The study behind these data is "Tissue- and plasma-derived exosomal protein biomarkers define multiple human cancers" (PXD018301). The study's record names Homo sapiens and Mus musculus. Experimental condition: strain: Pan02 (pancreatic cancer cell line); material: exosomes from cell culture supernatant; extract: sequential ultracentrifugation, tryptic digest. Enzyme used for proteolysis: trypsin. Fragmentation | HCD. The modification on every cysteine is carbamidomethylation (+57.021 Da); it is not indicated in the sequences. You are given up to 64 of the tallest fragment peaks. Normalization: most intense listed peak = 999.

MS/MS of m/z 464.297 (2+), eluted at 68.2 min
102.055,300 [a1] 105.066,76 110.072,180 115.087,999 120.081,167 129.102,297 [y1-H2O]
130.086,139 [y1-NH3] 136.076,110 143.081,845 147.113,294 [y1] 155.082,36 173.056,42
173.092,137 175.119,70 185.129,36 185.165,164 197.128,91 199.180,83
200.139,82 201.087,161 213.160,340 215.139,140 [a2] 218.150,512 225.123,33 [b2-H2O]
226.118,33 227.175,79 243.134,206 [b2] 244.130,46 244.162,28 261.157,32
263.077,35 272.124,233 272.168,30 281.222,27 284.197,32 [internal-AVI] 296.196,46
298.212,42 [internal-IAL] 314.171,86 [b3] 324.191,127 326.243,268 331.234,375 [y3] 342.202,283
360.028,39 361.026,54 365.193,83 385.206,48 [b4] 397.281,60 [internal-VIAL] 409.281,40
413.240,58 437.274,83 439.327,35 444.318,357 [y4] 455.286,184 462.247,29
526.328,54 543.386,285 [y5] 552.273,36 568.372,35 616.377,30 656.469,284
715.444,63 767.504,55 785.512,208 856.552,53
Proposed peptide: ELAAVIALK, probability 90%; else ELAAVILAK, probability 10%
The peaks leave doubt about the order of one residue pair.
PTMs: none
Elemental formula: C43H78N10O12
Monoisotopic mass: 926.5801 Da
Backbone bonds with an ion: 6 of 8
Protein: Rap guanine nucleotide exchange factor 5 (Rapgef5, Q8C0Q9)
Protein positions: 183-191
Species: Mus musculus
Order not shown by the fragments: E1-L2, A7-L8